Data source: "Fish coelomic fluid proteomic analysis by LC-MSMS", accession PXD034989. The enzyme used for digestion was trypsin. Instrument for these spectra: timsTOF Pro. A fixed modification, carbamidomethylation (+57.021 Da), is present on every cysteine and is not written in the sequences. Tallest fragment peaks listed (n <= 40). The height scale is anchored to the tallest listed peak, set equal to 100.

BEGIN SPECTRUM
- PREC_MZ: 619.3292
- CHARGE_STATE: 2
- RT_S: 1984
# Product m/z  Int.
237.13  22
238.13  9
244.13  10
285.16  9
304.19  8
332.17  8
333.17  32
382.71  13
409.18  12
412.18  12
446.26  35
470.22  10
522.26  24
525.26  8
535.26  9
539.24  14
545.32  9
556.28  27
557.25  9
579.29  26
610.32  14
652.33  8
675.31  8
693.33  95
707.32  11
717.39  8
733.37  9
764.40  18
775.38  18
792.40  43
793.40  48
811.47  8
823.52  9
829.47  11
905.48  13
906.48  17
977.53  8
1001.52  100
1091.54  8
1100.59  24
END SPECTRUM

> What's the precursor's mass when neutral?
Subtract 1.00728 from the m/z and multiply the result by 2: 1236.644 Da.

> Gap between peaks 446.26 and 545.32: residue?
The two peaks differ by 99.06; this matches valine (V), residue mass 99.07.

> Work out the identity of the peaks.
237.13 b2; 238.13 b2 M+1; 244.13 y2-18; 333.17 y3; 409.18 b4; 446.26 y4; 522.26 b5; 545.32 y5; 579.29 b6; 610.32 precursor-18^2; 675.31 b7-18; 693.33 b7; 764.40 a8; 775.38 b8-17; 792.40 b8; 811.47 y8-18; 829.47 y8; 905.48 b9; 1001.52 y10; 1091.54 b11; 1100.59 y11

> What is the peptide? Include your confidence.
HVGDLGNVIADK - near certain